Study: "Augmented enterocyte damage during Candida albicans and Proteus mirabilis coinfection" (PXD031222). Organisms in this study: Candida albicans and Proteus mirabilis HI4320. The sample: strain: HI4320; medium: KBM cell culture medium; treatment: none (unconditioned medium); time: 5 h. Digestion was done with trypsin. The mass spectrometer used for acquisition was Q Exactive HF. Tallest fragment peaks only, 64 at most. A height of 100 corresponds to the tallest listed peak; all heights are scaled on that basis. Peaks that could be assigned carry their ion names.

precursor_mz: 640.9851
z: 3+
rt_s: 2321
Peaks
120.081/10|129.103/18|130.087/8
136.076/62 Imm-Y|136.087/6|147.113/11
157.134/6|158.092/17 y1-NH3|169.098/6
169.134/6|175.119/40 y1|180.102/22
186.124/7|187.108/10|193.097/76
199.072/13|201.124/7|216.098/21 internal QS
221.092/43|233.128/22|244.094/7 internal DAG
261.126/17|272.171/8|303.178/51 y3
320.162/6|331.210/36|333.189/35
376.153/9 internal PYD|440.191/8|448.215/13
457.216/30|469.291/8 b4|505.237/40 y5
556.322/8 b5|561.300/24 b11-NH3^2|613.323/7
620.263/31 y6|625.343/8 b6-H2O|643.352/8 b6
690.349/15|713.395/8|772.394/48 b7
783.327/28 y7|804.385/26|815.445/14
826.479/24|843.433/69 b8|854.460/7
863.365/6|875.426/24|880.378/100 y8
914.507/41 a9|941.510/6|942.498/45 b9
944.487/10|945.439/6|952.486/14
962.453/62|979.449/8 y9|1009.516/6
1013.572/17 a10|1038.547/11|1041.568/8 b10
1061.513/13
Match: RAIQSSEAVVPYDSDAGR
How sure: 0.99
Modifications: none; Chemical formula: C80H129N25O30; Error: -0.1 ppm; Intensity explained: 51%; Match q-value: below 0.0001; Source protein: Exported protein (PMI1199, B4ETS9); Observed mass: 1919.933 Da
Probable second peptide in the scan: GYVSANELDSAR, 2+, precursor 641.31. Ions: 221.09 [b2], 320.16 [b3], 333.19 [y3], 448.22 [y4], 804.39 [y7], 875.43 [y8], 962.45 [y9]